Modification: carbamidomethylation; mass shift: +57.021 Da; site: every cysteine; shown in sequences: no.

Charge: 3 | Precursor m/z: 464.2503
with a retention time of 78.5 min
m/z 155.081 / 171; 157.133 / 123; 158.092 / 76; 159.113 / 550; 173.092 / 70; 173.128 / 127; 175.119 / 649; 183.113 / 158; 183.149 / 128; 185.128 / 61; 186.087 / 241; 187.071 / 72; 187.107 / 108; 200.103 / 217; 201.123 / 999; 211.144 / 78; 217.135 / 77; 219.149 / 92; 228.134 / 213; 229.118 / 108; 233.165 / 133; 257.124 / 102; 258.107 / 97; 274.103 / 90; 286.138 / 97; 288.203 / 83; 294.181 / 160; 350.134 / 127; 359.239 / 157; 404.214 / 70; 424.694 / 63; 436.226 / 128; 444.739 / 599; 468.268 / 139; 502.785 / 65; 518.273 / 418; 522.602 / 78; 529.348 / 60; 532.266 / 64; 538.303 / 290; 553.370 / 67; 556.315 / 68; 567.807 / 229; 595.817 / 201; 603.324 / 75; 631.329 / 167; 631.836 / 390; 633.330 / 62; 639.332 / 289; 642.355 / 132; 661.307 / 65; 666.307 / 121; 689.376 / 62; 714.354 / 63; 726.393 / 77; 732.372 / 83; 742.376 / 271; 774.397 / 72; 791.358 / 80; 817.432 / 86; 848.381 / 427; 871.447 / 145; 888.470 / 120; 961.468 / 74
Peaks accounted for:
mz,ion
175.119,y1
888.470,y7
444.739,y7^2
518.273,y8^2
567.807,y9^2
603.324,y10^2
631.836,y11^2
186.087,b3
257.124,b4
532.266,y4-NH3
661.307,y5-NH3
774.397,y6-NH3
871.447,y7-NH3
436.226,y7-NH3^2
158.092,a3
200.103,internal AGA
228.134,internal GAV
Plausible peptides: {"GAGAVFPLEMSRR": "strong"}
Elemental formula: C60H99N19O17S | Theoretical neutral mass: 1389.7187 Da | Precursor mass error: +7.4 ppm | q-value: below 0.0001 | Protein's organism: Ruegeria pomeroyi
Apparently also in the isolation window: DLGAALGCYGHVR/3 at m/z 463.56, with b2 229.118, b3 286.138, y4 468.268, y5 631.329, y6 791.358, y7 848.381, y8 961.468

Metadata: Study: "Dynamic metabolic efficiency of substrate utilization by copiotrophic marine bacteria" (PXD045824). The study's record names Alteromonas macleodii and Ruegeria pomeroyi DSS-3. Recorded for this sample: strain: DSS-3; material: cells; medium: glucose + acetate. Enzymatic digestion was performed using trypsin. The mass spectrometer used for acquisition was Orbitrap Fusion.